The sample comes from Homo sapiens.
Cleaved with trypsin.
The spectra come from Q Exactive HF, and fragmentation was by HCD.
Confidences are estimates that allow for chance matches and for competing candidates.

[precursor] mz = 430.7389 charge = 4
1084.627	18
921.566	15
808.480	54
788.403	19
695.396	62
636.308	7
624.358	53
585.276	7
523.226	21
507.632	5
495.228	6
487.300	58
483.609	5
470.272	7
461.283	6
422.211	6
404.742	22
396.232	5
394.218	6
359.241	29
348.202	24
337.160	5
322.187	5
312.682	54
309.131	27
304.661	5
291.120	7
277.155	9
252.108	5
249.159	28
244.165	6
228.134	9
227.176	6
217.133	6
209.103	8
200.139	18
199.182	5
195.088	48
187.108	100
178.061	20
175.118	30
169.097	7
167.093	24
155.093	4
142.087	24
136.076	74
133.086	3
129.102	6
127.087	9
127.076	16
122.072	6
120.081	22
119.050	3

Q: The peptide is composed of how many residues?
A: Peptide length = 15 residues.

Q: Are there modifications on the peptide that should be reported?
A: No reportable modification.

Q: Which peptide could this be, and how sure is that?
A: DVGHNIYILAHQLAR (prob. 0.99)

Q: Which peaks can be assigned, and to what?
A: imm Y = 136.076 | int(GH-CO) = 167.093 | y1 = 175.118 | a2 = 187.108 | int(GH) = 195.088 | int(IL-CO) = 199.182 | int(NI-CO) = 200.139 | int(AH) = 209.103 | int(IL) = 227.176 | int(NI) = 228.134 | int(IY-CO) = 249.159 | int(HN) = 252.108 | int(IY) = 277.155 | int(GHN) = 309.131 | y5++ = 312.682 | int(LAH) = 322.187 | int(AHQ) = 337.160 | y6++ = 348.202 | y3 = 359.241 | y7-NH3++ = 396.232 | y7++ = 404.742 | y8++ = 461.283 | y4-NH3 = 470.272 | y12+++ = 483.609 | y4 = 487.300 | a5 = 495.228 | b5 = 523.226 | y5 = 624.358 | b6 = 636.308 | y6 = 695.396 | y7 = 808.480 | y8 = 921.566 | y9 = 1084.627

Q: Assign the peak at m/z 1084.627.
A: Ion: y9. m/z: 1084.627. Corresponds to the last 9 residues (YILAHQLAR), charge 1+.

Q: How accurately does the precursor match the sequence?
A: Compared with the calculated m/z (430.7377), the error amounts to +2.8 ppm.